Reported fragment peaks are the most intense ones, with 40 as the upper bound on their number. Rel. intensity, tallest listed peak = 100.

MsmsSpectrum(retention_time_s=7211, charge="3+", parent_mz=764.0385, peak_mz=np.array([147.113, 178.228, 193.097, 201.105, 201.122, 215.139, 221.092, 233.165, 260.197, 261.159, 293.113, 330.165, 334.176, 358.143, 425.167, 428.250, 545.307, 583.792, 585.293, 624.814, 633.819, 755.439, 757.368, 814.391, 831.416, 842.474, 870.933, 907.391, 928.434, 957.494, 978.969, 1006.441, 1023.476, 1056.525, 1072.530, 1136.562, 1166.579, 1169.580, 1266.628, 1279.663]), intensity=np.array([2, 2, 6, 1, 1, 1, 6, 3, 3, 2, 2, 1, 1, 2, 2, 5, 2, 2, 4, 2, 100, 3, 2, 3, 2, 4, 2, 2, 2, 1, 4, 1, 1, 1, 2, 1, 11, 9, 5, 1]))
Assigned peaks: 147.113 y1; 260.197 y2; 831.416 y8; 1166.579 y11; 583.792 y11(2+); 1279.663 y12; 757.368 y14(2+); 814.391 y15(2+); 870.933 y16(2+); 978.969 y18(2+); 221.092 b2; 334.176 b3; 193.097 a2; 330.165 int. LTD
Rank 1: GYLTDLNSM[+15.9949]IPTHGGDINDIK (99%)
Mods: oxidation on M9
Theoretical neutral mass: 2289.0947 Da
Explained intensity: 22%
Measured neutral mass: 2289.094 Da
Residues the ladder does not order: G1-Y2, T4-D5, S8-M9, P11-H13, G14-D19

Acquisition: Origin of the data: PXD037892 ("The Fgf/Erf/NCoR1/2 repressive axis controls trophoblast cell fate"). Species of origin: Mus musculus. Sample details: strain: TSGFP trophoblast stem cell line; material: trophoblast stem cells; genotype: Tbl1x-3xFlag overexpression; treatment: PD0325901; dose: 3 µM; extract: anti-FLAG co-immunoprecipitation of nuclear extract, on-bead digest; method: Orbitrap Fusion Lumos. Peptides were generated by digestion with trypsin. Precursors were fragmented using HCD.